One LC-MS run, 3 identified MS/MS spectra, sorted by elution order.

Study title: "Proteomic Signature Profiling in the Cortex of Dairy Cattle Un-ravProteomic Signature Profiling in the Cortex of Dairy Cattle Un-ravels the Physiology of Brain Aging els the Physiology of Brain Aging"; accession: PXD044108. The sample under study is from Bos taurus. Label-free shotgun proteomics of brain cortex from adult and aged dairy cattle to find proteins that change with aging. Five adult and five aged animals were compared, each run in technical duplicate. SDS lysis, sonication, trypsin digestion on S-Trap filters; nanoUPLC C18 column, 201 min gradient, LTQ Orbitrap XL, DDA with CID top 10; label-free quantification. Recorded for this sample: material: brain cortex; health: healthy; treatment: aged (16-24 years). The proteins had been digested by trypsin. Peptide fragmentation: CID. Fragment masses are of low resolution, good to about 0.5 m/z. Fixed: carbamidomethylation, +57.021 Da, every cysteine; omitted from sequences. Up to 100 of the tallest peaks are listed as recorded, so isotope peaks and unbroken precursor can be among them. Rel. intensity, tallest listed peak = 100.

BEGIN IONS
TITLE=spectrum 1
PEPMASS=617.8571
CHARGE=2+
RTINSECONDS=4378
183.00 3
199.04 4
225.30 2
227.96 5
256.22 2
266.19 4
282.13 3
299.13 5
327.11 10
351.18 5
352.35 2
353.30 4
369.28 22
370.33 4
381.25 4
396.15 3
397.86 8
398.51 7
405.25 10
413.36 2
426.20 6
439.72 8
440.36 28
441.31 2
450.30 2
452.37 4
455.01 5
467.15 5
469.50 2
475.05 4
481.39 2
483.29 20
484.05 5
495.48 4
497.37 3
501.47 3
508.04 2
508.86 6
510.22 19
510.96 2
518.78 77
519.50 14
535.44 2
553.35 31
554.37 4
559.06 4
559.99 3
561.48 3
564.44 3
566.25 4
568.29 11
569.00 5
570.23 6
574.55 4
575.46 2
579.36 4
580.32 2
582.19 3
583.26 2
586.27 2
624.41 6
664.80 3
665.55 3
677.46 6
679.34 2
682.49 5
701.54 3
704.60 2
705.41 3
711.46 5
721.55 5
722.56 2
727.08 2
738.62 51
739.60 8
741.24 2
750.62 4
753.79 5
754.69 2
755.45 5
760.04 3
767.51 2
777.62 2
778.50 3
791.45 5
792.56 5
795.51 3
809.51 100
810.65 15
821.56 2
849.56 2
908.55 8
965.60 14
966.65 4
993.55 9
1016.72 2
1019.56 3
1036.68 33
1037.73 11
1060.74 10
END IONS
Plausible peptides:
#1 RVATAAPAAPGPR 98%
Elemental formula: C53H91N19O15 | Precursor error: +4.4 ppm | Intensity explained: 35% | Cleavages seen: 6 of 12 | Protein: Cysteine desulfurase (NFS1, A5PKG4) | Position in protein: 9-21 | Organism: Bos taurus | Residues whose order the peaks leave open: R1-V2, T4-P7, P10-P12
Fragment matches: 426.20 (y4), 497.37 (y5), 568.29 (y6), 908.55 (y10), 256.22 (b2), 327.11 (b3), 738.62 (b8), 809.51 (b9), 405.25 (b9++), 1060.74 (b12), 553.35 (b6-NH3), 791.45 (b9-H2O), 792.56 (b9-NH3), 554.37 (b6-NH3 iso1), 739.60 (b8 iso1), 810.65 (b9 iso1)

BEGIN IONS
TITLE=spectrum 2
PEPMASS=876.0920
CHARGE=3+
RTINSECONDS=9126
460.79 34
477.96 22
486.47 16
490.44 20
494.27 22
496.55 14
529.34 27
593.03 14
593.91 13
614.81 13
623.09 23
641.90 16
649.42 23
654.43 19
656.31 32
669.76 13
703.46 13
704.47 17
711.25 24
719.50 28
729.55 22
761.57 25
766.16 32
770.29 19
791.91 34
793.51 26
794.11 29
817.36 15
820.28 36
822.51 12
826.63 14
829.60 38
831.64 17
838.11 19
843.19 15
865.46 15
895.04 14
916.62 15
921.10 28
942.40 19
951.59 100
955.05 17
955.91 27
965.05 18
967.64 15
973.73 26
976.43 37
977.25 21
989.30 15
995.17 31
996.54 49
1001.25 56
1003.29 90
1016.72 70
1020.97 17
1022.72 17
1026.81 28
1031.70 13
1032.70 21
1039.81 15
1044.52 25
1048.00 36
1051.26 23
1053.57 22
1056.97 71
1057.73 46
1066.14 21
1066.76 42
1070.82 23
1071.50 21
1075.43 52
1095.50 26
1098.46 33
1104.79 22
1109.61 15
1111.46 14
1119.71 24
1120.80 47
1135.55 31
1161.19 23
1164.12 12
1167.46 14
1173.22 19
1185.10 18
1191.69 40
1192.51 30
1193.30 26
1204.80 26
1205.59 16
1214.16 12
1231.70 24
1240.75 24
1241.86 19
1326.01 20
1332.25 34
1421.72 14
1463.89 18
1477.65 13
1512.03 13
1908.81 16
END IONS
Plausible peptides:
#1 QDSFPVSLEQAVTDSAMTTQTLEK 99%
Elemental formula: C111H180N28O43S | Precursor error: +2.4 ppm | Intensity explained: 19% | Cleavages seen: 8 of 23 | Protein: Microtubule-associated protein (MAP2, F1MEW3) | Position in protein: 663-686 | Organism: Bos taurus | Residues whose order the peaks leave open: Q1-D2, S3-F4, V6-E9, Q10-D14, S15-A16, T18-T21, L22-K24
Fragment matches: 820.28 (y7), 951.59 (y8), 1109.61 (y10), 1026.81 (y19++), 1075.43 (y20++), 1191.69 (y22++), 477.96 (b4), 1003.29 (b9), 1119.71 (b21++), 829.60 (b16-H2O++), 1231.70 (b23-H2O++), 1240.75 (b23++ or y23-H2O++)

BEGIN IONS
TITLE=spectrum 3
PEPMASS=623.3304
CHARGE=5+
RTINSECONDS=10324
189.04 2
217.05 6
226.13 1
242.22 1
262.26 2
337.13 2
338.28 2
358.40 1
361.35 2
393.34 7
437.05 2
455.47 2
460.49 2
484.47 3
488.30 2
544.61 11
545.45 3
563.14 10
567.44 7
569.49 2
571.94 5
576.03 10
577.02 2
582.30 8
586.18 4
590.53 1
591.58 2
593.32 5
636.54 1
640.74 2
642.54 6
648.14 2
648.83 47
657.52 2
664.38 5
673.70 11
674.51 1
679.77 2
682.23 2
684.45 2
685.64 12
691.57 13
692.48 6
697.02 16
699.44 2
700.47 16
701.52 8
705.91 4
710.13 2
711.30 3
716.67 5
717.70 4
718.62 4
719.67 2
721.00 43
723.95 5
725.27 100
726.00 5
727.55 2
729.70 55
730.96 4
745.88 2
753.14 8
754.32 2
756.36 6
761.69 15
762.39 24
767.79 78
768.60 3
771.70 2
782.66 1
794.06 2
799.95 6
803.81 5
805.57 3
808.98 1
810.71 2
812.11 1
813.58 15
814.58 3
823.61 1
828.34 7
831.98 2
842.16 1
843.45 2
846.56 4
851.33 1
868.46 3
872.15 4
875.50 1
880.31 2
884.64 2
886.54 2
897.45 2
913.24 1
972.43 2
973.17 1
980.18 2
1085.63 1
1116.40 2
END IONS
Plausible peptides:
#1 SELKELINNELSHFLEEIKEQEVVDK 99%
Elemental formula: C137H222N34O48 | Precursor error: +5.8 ppm | Intensity explained: 39% | Cleavages seen: 10 of 25 | Protein: Protein S100-B (S100B, P02638) | Position in protein: 31-56 | Organism: Bos taurus | Residues whose order the peaks leave open: S1-E2, L3-L6, L11-S12, H13-L15, I18-K19, E20-K26
Fragment matches: 846.56 (y7), 544.61 (y9++), 673.70 (y11++), 872.15 (y14++), 648.83 (y16+++), 691.57 (y17+++), 729.70 (y18+++), 767.79 (y19+++), 217.05 (b2), 700.47 (b6), 813.58 (b7), 189.04 (a2), 576.03 (y14-H2O+++ or y14-NH3+++), 701.52 (b6 iso1), 814.58 (b7 iso1)